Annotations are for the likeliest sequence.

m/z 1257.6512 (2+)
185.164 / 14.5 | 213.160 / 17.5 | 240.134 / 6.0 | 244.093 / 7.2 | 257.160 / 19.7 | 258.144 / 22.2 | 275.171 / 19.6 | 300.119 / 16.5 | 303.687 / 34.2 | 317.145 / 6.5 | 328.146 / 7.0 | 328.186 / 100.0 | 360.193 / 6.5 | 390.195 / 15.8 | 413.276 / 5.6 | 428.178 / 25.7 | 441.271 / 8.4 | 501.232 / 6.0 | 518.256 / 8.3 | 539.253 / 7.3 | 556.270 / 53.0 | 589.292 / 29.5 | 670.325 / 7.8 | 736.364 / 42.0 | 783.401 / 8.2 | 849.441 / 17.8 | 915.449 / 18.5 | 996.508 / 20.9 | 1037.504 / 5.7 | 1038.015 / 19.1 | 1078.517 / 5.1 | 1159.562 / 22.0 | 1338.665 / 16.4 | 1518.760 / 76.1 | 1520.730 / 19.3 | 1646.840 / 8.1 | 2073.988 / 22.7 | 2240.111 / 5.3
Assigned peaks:
mz,ion
275.171,y_2
390.195,y_3
518.256,y_4
589.292,y_5
736.364,y_6
849.441,y_7
996.508,y_8
1159.562,y_9
1646.840,y_13
2073.988,y_17
1037.504,y_17^2
213.160,b_2
328.186,b_3
441.271,b_4
1518.760,b_13
2240.111,b_19
257.160,y_2-H2O
258.144,y_2-NH3
501.232,y_4-NH3
1338.665,b_12-NH3
185.164,a_2
413.276,a_4
244.093,internal DQ
300.119,internal PSD
428.178,internal PSDQ
556.270,internal PSDQK
783.401,internal PYVYFI
Peptide call: VIDLPSDQKPYVYFIFAQDQK
Reliability: 99%
Mods: none
Error: +1.4 ppm
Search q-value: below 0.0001
Observed mass: 2513.288 Da

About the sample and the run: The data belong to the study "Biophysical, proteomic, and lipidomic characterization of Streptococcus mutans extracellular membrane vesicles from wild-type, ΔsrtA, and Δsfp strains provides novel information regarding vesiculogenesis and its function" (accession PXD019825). Sample source (organism): Streptococcus mutans serotype C. Enzyme: trypsin. Acquisition was done on Q Exactive HF.